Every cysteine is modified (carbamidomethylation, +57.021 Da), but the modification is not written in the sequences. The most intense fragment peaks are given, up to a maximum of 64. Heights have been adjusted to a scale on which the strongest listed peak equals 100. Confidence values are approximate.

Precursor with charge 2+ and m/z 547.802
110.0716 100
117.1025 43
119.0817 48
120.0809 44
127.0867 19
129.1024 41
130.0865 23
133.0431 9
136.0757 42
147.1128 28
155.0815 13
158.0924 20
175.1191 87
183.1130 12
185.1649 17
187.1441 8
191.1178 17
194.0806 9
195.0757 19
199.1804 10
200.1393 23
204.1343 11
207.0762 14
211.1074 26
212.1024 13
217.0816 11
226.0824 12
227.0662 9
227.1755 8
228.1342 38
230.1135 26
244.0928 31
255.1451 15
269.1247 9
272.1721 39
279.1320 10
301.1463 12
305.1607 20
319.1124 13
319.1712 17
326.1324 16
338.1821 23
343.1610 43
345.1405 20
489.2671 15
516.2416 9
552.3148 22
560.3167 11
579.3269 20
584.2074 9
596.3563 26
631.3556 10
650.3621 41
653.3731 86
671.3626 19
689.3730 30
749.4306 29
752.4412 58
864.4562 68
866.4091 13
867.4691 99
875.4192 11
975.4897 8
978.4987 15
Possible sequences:
* VQDVGPNIPR, firm, 99%
Modified residues: none
Theoretical neutral mass: 1093.5880 Da
Intensity explained: 38%
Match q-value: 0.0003
Labelled peaks: 175.1191 -> y1 +R, 272.1721 -> y2 +P, 596.3563 -> y5 +PNI, 653.3731 -> y6 +G, 752.4412 -> y7 +V, 867.4691 -> y8 +D, 228.1342 -> b2 +VQ, 343.1610 -> b3 +D, 158.0924 -> y1-NH3, 255.1451 -> y2-NH3, 579.3269 -> y5-NH3, 978.4987 -> y9-NH3, 489.2671 -> y9-H2O^2+, 211.1074 -> b2-NH3, 326.1324 -> b3-NH3, 200.1393 -> a2, 269.1247 -> int GPN

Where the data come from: Species in the dataset: Spodoptera frugiperda and Trichoplusia ni. The sample: strain: Sf21; material: cells; extract: tryptic peptides, high pH reversed-phase prefractionated; method: MaxQuant Andromeda peak list, HCD FTMS. Protein cleavage by trypsin. These are deconvoluted peaks, so an ion of higher charge, the precursor included, can appear at its 1+ m/z.